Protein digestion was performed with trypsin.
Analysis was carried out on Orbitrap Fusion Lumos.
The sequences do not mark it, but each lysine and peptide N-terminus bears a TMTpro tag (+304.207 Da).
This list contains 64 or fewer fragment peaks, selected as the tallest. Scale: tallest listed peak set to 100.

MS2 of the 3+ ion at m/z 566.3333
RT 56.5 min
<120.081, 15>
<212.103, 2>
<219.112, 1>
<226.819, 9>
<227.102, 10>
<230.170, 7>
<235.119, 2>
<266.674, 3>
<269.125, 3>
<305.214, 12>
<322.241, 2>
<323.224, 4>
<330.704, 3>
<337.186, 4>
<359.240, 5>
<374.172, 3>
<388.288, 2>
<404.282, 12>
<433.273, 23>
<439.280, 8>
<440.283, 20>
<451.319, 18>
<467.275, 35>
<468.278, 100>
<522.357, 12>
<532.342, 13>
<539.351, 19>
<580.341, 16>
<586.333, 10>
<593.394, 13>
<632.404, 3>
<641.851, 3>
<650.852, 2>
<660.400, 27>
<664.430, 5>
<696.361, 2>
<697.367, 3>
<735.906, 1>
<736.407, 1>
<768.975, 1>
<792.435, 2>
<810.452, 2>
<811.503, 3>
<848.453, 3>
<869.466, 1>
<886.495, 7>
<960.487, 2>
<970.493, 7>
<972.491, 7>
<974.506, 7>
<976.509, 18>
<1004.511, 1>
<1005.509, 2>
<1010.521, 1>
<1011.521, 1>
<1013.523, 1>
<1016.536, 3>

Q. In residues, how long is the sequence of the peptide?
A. Length: 10 residues.

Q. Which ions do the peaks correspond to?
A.
120.081  immonium F
305.214  cleaved tag
374.172  int. PEF
404.282  b1
451.319  y1
522.357  y2
532.342  b2
593.394  y3
632.404  a3
660.400  b3
664.430  y4
811.503  y5
869.466  b5-NH3
886.495  b5
1016.536  b6-NH3

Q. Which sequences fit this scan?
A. VQQPEFAAAK
How sure: 0.99

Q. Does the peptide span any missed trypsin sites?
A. Count: 0.